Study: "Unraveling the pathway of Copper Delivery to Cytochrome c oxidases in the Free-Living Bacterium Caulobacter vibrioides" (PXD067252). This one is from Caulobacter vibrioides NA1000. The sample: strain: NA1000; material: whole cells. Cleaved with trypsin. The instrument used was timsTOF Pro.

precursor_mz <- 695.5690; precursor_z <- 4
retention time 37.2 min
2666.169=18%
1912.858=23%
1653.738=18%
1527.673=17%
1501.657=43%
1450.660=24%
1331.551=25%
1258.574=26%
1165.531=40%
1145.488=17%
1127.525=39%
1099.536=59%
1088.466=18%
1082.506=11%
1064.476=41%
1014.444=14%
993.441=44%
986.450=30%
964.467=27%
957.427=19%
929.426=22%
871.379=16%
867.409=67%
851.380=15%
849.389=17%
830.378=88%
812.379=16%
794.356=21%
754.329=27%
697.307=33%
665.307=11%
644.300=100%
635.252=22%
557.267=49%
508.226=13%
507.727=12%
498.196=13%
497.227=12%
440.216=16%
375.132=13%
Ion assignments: 557.267 y_5, 644.300 y_6, 830.378 y_7, 993.441 y_8, 497.227 y_8^2, 1064.476 y_9, 1165.531 y_10, 1450.660 y_13, 1912.858 y_17, 2666.169 y_24, 867.409 b_8, 964.467 b_9, 1127.525 b_10, 1258.574 b_11, 665.307 b_12^2, 1501.657 b_14, 812.379 y_7-H2O, 1099.536 a_10, 375.132 internal-MAGD, 635.252 internal-PYMAGD, 697.307 internal-PGQHYN
Candidate sequences:
1. IGPGQHYNPYMAGDLTAYWSGSHEK, 0.99
Formula: C125H175N33O38S
Calculated mass: 2778.2496 Da
Precursor mass error: -1.0 ppm
Matched intensity: 70%
Cleavages seen: 13 of 24
Observed mass: 2778.247 Da
Order not fixed by the main ion series: G2-N8, G13-D14, G21-K25